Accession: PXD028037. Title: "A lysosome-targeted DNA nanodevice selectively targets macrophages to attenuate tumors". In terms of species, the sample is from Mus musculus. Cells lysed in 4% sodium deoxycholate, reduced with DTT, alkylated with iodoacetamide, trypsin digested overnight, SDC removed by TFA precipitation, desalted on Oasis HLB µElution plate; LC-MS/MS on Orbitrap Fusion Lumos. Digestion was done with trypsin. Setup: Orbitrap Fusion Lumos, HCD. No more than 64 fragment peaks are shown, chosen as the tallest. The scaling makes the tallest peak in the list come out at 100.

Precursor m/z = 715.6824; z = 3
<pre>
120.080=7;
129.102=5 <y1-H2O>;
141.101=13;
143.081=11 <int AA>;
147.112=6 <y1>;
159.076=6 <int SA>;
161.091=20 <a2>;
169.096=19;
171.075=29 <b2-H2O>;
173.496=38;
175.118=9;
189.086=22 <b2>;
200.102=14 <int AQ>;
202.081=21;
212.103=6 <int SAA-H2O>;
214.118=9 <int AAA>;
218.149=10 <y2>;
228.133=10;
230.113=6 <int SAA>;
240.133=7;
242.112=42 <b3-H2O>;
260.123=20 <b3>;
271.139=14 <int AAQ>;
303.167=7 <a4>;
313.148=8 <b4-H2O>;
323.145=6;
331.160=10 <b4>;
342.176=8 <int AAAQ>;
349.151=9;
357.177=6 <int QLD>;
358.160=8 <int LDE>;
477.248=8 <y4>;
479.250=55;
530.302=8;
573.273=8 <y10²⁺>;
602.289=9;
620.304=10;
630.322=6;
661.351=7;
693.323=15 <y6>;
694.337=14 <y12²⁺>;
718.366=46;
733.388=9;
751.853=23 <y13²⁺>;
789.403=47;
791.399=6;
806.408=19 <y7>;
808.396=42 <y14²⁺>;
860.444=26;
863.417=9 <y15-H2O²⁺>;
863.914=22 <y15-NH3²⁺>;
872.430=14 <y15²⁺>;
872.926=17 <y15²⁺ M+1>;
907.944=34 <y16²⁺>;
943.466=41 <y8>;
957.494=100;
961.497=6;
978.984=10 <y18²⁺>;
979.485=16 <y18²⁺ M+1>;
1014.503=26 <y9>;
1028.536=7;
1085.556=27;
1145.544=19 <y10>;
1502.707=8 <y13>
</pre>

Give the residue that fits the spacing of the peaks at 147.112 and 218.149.
The gap is 71.037, which matches alanine (A), residue mass 71.037.

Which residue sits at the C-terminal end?
K, lysine.

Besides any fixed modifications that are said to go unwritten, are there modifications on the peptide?
No.

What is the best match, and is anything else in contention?
1. TSAAAQLDELMAHLSEMQAK (0.99)
Further peaks fit a co-eluting peptide: SNFSLAILNVGAPAAGMNAAVR (3+, m/z 715.38): y1 175.118, b2 202.081, b3 349.151, y5 530.302, b6 620.304, y7 718.366, b7 733.388, y8 789.403, y9 860.444, y10 957.494, y11 1028.536, y12 1085.556